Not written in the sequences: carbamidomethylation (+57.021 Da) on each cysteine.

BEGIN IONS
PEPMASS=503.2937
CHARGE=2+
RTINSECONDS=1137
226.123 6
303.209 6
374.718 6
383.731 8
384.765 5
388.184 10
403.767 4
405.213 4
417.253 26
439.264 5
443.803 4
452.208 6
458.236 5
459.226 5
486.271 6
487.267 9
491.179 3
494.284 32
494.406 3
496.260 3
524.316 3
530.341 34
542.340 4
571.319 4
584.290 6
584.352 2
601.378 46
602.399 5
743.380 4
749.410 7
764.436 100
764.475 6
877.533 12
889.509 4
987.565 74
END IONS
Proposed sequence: QLYAINKR (almost certain, 99%)
Mods: none | Mass error: -3.8 ppm | Share of listed intensity explained: 62% | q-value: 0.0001 | Source protein: RNA polymerase sigma factor RpoD (rpoD, P52324) | Neutral mass: 1004.573 Da | Residues the ladder does not order: K7-R8
Peak annotations: 303.209 [y2]; 388.184 [b3-17]; 405.213 [b3]; 417.253 [y3]; 439.264 [y7^2+]; 458.236 [b4-18]; 459.226 [b4-17]; 494.284 [precursor-18^2+]; 530.341 [y4]; 571.319 [b5-18]; 584.352 [y5-17]; 601.378 [y5]; 764.436 [y6]; 877.533 [y7]

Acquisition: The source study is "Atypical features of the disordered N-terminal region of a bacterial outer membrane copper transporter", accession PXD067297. Source organism: Caulobacter vibrioides NA1000. Conditions of this sample: strain: NA1000; medium: PYE. The digest was prepared with trypsin. The instrument was timsTOF Pro.